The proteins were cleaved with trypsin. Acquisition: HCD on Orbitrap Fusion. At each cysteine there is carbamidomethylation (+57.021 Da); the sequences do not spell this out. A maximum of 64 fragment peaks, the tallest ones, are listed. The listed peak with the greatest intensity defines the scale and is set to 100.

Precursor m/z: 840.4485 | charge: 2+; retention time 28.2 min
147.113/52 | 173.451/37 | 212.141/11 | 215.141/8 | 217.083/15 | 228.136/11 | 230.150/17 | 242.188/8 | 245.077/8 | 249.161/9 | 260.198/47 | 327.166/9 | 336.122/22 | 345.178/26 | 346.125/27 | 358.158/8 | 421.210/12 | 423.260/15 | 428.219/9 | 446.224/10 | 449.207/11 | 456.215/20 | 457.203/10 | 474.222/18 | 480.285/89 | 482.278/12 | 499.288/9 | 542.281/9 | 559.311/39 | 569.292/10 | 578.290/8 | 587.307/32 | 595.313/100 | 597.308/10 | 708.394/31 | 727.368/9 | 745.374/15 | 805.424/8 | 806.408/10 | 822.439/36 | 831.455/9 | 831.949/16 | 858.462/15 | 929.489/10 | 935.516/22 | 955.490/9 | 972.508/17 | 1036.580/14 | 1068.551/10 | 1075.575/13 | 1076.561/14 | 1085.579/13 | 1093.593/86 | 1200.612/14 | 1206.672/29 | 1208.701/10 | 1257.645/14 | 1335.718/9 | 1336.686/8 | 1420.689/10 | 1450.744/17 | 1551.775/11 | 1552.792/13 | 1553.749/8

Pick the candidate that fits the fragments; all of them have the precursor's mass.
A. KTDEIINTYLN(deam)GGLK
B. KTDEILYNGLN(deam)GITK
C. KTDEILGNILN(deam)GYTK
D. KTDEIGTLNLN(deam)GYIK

D, i.e. KTDEIGTLNLN(deam)GYIK. Matches (b and y ions) = 12 for A, 10 for B, 10 for C and 25 for D.

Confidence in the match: confident, 99%
Peak labels: [(147.11, "y1 +K"), (260.20, "y2 +I"), (423.26, "y3 +Y"), (480.29, "y4 +G"), (595.31, "y5 +N(deam)"), (708.39, "y6 +L"), (822.44, "y7 +N"), (935.52, "y8 +L"), (1036.58, "y9 +T"), (1093.59, "y10 +G"), (1206.67, "y11 +I"), (1335.72, "y12 +E"), (1450.74, "y13 +D"), (1551.78, "y14 +T"), (230.15, "b2 +KT"), (345.18, "b3 +D"), (474.22, "b4 +E"), (587.31, "b5 +I"), (745.37, "b7 +GT"), (858.46, "b8 +L"), (972.51, "b9 +N"), (1085.58, "b10 +L"), (1200.61, "b11 +N(deam)"), (1257.65, "b12 +G"), (1420.69, "b13 +Y"), (242.19, "y2-H2O"), (578.29, "y5-NH3"), (805.42, "y7-NH3"), (1075.58, "y10-H2O"), (1076.56, "y10-NH3"), (212.14, "b2-H2O"), (327.17, "b3-H2O"), (456.22, "b4-H2O"), (569.29, "b5-H2O"), (727.37, "b7-H2O"), (955.49, "b9-NH3"), (1068.55, "b10-NH3"), (446.22, "a4"), (559.31, "a5"), (831.46, "precursor-H2O^2+"), (831.95, "precursor-NH3^2+"), (215.14, "int TL"), (217.08, "int TD"), (228.14, "int LN"), (245.08, "int DE"), (336.12, "int N(deam)GY"), (346.13, "int TDE"), (449.21, "int LN(deam)GY"), (1552.79, "y14 isotope")]